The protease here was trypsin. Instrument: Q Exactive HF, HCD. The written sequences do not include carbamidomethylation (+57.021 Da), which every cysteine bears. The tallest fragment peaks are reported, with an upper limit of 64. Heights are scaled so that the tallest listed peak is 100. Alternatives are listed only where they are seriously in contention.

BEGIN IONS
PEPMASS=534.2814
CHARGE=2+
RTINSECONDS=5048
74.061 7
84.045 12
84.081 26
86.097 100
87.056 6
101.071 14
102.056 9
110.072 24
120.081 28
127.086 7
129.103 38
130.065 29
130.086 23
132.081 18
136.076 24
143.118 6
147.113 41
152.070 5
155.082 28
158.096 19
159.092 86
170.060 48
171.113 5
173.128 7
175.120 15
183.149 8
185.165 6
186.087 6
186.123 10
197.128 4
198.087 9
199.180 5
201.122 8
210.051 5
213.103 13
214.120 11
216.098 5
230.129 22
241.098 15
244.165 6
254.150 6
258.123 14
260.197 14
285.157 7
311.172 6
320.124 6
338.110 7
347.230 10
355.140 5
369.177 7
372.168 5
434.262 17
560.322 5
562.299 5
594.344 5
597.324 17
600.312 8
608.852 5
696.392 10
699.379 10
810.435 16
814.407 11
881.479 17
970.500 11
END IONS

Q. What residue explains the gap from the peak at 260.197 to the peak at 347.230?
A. Peak-to-peak difference 87.033; matches serine (S), residue mass 87.032.

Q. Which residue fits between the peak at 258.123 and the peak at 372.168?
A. Spacing 114.045 -> asparagine (N), residue mass 114.043.

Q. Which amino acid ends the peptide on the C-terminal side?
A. Lysine [K].

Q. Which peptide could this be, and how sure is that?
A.
1) WANVYSSLK (confidence 99%)

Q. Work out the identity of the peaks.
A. 84.08 [imm(K-17)]; 86.10 [imm(L/I)]; 87.06 [imm(N)]; 129.10 [y1-18]; 130.09 [y1-17]; 136.08 [imm(Y)]; 147.11 [y1]; 159.09 [imm(W)]; 173.13 [int(SL-28)]; 186.09 [int(AN)]; 186.12 [int(NV-28)]; 201.12 [int(SL)]; 214.12 [int(NV)]; 230.13 [a2]; 258.12 [b2]; 260.20 [y2]; 285.16 [int(ANV)]; 347.23 [y3]; 355.14 [b3-17]; 372.17 [b3]; 434.26 [y4]; 597.32 [y5]; 696.39 [y6]; 810.44 [y7]; 881.48 [y8]

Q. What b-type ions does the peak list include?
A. b2 and b3.

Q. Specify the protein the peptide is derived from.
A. Choline/carnitine acyltransferase domain-containing protein (B0395.3, Q17499, Caenorhabditis elegans), residues 244 to 252.

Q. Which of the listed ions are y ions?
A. y1, y2, y3, y4, y5, y6, y7 and y8.